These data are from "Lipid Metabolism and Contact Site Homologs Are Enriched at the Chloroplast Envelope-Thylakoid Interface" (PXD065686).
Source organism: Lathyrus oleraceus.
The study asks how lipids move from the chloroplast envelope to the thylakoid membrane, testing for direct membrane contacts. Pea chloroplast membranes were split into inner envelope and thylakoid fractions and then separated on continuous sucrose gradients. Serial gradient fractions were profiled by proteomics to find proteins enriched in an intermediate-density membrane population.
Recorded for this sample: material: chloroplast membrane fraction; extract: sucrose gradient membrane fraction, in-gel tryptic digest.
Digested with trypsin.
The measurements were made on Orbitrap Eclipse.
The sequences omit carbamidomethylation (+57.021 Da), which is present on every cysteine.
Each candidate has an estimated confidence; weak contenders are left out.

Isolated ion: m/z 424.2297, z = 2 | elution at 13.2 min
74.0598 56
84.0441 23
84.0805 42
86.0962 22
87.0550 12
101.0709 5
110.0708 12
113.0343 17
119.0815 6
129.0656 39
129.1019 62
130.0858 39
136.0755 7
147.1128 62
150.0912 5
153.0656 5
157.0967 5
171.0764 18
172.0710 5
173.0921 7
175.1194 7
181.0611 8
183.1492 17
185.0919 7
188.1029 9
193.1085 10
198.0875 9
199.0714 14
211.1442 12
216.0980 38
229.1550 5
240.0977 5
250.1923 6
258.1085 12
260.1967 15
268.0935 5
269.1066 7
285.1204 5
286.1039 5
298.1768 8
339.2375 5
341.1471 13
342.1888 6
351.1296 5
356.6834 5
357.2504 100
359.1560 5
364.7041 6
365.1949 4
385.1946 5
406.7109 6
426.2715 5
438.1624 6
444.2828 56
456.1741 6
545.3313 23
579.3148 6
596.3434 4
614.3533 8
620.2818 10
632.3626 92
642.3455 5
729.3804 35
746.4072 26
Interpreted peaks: a1+ at 74.0598, imm. K-NH3 at 84.0805, imm. L/I at 86.0962, imm. N at 87.0550, y1-H2O+ at 129.1019, y1-NH3+ at 130.0858, y1+ at 147.1128, int SP-CO at 157.0967, int PL-CO at 183.1492, int SP at 185.0919, a2+ at 188.1029, b2-H2O+ at 198.0875, b2-NH3+ at 199.0714, int PL at 211.1442, b2+ at 216.0980, y2+ at 260.1967, b3-H2O+ at 285.1204, b3-NH3+ at 286.1039, int SPL at 298.1768, y3-H2O+ at 339.2375, y3+ at 357.2504, y7-H2O++ at 364.7041, y7-NH3++ at 365.1949, y4-H2O+ at 426.2715, y4+ at 444.2828, y5+ at 545.3313, y6-H2O+ at 614.3533, y6+ at 632.3626, y7-NH3+ at 729.3804, y7+ at 746.4072
Suggested sequence: TNSTSPLK (almost certain, 99%)
Modified residues: none; Monoisotopic mass: 846.4447 Da; Error: +0.2 ppm; Bonds covered: 7 of 7; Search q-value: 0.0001; Taxon: Pisum sativum